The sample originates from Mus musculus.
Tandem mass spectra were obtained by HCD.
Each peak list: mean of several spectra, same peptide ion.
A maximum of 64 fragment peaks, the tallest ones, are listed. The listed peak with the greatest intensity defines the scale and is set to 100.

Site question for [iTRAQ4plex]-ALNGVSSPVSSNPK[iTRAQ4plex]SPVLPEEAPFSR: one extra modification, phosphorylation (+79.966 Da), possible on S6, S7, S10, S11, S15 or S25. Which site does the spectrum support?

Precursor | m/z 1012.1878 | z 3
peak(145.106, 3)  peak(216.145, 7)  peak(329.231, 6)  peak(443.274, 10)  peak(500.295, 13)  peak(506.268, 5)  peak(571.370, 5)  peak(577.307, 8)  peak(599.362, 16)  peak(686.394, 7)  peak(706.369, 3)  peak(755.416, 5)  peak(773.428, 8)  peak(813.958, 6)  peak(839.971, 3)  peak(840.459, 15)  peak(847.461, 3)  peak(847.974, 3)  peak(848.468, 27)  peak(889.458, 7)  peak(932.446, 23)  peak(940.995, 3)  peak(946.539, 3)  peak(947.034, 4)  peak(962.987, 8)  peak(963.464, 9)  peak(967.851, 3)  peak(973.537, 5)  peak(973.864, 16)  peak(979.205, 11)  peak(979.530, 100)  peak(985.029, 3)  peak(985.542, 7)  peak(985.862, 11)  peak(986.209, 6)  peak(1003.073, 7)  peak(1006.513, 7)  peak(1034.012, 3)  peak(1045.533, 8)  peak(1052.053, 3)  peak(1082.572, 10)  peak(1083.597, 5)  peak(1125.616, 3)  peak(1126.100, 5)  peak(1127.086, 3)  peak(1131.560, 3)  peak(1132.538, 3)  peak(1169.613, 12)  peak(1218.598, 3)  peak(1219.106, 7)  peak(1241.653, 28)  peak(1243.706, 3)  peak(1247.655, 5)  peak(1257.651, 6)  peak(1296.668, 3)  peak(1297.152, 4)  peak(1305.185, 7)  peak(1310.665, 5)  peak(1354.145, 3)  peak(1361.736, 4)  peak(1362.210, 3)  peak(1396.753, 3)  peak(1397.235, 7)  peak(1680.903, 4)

S15 fits b14^2 at 813.958, y14^2 at 889.458 and b12 at 1257.651; the alternative, S11, fails to. Modification at S15 explains b14^2 at 813.958, y14^2 at 889.458 and b12 at 1257.651; modification at S10 does not. The assignment to S15 agrees with b7 at 773.428, b14^2 at 813.958 and y14^2 at 889.458, while the assignment to S7 does not. S15 is the modified position, so the peptide reads [iTRAQ4plex]-ALNGVSSPVSSNPK[iTRAQ4plex]S[Phospho]PVLPEEAPFSR.

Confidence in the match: 0.99
Peak labels:
- y4, 506.268
- y5, 577.307
- y8, 932.446
- y9, 1045.533
- y11, 1241.653
- y14^2, 889.458
- y19^2, 1131.560
- y21^2, 1218.598
- b1, 216.145
- b2, 329.231
- b3, 443.274
- b4, 500.295
- b5, 599.362
- b6, 686.394
- b7, 773.428
- b12, 1257.651
- b14^2, 813.958
- b18^2, 1052.053
- y12-H3PO4, 1310.665
- y14-H3PO4^2, 840.459
- y16-H3PO4^2, 940.995
- y19-H3PO4^2, 1082.572
- y20-H3PO4^2, 1126.100
- y21-H3PO4^2, 1169.613
- y23-H3PO4^2, 1247.655
- b7-H2O, 755.416
- b11-H2O, 1125.616
- b15-H3PO4^2, 848.468
- b17-H3PO4^2, 946.539
- b18-H3PO4^2, 1003.073
- a5, 571.370
- precursor-H3PO4^3, 979.530
- precursor-NH3^3, 1006.513
- whole tag, 145.106
- b17-H3PO4^2 M+1, 947.034
- y21^2 M+1, 1219.106